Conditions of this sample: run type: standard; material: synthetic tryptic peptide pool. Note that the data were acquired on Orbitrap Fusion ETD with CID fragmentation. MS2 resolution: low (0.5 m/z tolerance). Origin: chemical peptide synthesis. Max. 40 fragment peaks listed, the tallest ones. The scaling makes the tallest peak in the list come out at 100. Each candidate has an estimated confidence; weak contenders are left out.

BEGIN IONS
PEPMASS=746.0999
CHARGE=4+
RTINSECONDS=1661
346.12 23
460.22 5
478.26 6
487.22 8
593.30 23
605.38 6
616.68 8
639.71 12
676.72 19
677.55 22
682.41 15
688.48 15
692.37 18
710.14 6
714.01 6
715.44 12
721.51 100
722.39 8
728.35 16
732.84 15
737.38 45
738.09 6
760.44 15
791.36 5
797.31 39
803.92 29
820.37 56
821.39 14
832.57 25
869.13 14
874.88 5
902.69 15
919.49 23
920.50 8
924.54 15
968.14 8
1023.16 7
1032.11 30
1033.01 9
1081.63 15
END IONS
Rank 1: HLSESESLPEHC[+57.0215]LSGPSSQVQVDTTEK [0.99]
Elemental formula: C123H197N35O49S | Precursor error: -0.5 ppm | Share of listed intensity explained: 63% | Bond coverage: 11 of 26 | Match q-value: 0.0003 | Precursor neutral mass: 2980.370 Da | Cleavage: one end was not made by the enzyme | Order taken from the database: H1-S7, L8-L13, P16-S17, T24-K27
Fragment ions: 478.26 [y4]; 593.30 [y5]; 692.37 [y6]; 820.37 [y7]; 919.49 [y8]; 738.09 [y20+++]; 760.44 [b13++]; 803.92 [b14++]; 832.57 [b15++]; 924.54 [b17++]; 616.68 [b17+++]; 968.14 [b18++]; 1032.11 [b19++]; 721.51 [b20+++]; 797.31 [b22+++]; 1023.16 [b19-H2O++]; 688.48 [y13++ or b19+++]; 1081.63 [b20++ or a10]; 821.39 [y7 isotope]; 920.50 [y8 isotope]